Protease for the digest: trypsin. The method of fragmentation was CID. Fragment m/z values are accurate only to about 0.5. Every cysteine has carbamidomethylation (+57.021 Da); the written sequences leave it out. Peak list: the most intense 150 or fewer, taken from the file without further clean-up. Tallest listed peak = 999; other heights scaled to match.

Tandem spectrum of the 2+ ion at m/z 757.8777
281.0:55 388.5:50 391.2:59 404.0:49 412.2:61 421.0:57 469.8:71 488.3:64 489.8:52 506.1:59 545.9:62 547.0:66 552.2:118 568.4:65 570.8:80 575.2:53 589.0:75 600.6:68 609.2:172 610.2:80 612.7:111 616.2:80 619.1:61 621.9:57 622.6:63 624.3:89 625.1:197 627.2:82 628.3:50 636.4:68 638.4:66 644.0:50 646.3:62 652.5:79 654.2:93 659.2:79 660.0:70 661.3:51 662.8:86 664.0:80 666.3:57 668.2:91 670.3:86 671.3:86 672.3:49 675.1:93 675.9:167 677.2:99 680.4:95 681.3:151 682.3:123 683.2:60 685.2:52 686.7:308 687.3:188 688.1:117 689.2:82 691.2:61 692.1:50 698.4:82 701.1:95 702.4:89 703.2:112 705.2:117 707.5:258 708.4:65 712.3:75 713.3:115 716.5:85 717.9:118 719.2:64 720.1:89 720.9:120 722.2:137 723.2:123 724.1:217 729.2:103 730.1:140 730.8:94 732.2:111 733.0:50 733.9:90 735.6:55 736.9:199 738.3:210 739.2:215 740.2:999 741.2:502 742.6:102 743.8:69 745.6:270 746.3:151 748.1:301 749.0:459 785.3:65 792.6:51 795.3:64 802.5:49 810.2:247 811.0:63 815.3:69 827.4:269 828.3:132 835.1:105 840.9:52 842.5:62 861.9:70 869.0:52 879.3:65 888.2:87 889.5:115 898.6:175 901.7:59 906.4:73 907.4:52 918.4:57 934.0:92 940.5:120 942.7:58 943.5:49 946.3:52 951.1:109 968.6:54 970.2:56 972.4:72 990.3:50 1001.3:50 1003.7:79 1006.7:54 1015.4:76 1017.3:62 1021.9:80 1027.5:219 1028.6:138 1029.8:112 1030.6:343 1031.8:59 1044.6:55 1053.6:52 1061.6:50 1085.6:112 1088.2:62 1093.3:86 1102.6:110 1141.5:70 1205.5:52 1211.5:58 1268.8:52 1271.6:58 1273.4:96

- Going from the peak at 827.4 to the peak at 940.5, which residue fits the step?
  The gap comes to 113.1. The residue that fits is leucine or isoleucine (L/I), residue mass 113.1.

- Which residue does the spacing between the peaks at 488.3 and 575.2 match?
  The spacing comes out at 86.9. That corresponds to serine (S), residue mass 87.0.

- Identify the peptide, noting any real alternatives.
  TSDAISLAFGDVYR (99%)

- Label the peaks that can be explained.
  488.3 (b5) | 552.2 (y4) | 570.8 (y10 2+) | 575.2 (b6) | 609.2 (y5) | 610.2 (y5 iso1) | 670.3 (b7-H2O) | 707.5 (y13 2+) | 749.0 (prec-H2O 2+) | 827.4 (y7) | 828.3 (y7 iso1) | 906.4 (b9) | 907.4 (b9 iso1) | 940.5 (y8) | 1027.5 (y9) | 1028.6 (y9 iso1)

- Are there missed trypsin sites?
  No site was missed.

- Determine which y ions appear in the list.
  y4, y5, y7, y8, y9, y10 and y13.